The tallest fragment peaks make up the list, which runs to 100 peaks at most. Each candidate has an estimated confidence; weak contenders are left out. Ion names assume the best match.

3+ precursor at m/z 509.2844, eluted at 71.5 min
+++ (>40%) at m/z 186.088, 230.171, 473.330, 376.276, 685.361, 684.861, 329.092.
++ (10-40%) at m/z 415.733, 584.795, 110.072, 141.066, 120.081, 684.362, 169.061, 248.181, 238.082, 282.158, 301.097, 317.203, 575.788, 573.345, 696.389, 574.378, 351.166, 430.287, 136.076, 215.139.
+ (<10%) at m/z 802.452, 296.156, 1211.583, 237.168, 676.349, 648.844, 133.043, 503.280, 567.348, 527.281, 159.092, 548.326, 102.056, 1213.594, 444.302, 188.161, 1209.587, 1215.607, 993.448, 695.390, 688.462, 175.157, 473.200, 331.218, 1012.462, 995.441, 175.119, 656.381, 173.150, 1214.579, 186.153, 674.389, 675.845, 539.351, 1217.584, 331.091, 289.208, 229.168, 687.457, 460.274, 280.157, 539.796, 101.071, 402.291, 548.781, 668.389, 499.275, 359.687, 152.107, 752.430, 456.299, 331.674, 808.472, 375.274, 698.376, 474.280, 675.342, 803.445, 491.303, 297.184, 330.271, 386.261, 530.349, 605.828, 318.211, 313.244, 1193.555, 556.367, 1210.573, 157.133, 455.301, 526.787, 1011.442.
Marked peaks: y1 +K(tmt) 376.276; y2 +D 491.303; y3 +G 548.326; y4 +F 695.390; y5 +L 808.472; y7 2+ +HE(na) 548.781; b1 +(tmt)-S 317.203; b2 +L 430.287; b3 +H 567.348; b4 2+ +E(na) 359.687; b8 2+ 575.788; y2-NH3 474.280; a1 289.208; a2 402.291; a3 539.351; precursor-H2O 3+ 503.280; imm H 110.072; imm F 120.081; whole tag 230.171
What it could be:
#1 (tmt)-SLHELFGDK(tmt) and a sodium ion in place of a proton (+21.982 Da), position not fixed by the fragments: 75%
#2 other: 25%
Measured neutral mass: 1524.831 Da

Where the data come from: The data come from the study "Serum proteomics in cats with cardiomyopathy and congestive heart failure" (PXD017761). The sample is from Felis catus. Recorded for this sample: material: serum. Digestion: trypsin. Analysis was carried out on Q Exactive.